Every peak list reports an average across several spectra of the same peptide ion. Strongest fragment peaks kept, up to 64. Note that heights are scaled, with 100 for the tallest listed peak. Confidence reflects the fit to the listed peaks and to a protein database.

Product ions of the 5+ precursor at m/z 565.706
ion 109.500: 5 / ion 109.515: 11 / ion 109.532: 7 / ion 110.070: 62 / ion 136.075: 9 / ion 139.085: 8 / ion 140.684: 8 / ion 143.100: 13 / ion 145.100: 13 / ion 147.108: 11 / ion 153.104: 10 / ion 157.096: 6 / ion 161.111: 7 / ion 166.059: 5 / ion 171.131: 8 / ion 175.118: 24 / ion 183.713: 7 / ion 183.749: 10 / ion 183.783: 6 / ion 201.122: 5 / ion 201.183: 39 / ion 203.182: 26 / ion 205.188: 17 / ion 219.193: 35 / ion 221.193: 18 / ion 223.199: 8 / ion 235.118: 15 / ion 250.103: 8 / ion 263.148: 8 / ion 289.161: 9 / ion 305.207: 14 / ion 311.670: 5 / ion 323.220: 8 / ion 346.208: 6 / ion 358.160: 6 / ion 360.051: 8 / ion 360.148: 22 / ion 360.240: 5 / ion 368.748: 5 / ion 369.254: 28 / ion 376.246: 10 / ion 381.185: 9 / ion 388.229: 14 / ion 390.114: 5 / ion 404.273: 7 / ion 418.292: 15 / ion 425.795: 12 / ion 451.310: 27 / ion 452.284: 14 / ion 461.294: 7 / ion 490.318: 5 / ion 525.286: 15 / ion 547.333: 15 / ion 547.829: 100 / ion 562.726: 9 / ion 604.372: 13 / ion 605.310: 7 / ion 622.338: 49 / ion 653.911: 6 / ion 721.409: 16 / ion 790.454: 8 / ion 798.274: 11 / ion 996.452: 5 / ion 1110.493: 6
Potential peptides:
- [+304.2054]-K[+304.2054]LEDIVPSSHNC[+57.0215]DVPHVNR	99%
Chemical formula: C107[13C]14H198N36[15N]2O37S
Theoretical neutral mass: 2823.4911 Da
Bond coverage: 14 of 18
Fragment ions: 110.070 Imm-H, 175.118 y1, 235.118 int PH, 263.148 y4 2+, 289.161 y2, 305.207 whole tag, 311.670 y5 2+, 358.160 int LED, 369.254 b1 2+, 388.229 y3, 425.795 b2 2+, 490.318 b3 2+, 525.286 y4, 547.829 b4 2+, 604.372 b5 2+, 605.310 y5-NH3, 622.338 y5, 653.911 b6 2+, 721.409 y6, 996.452 y8, 1110.493 y9

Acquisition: Biological source: Arabidopsis thaliana. The data were collected using HCD fragmentation.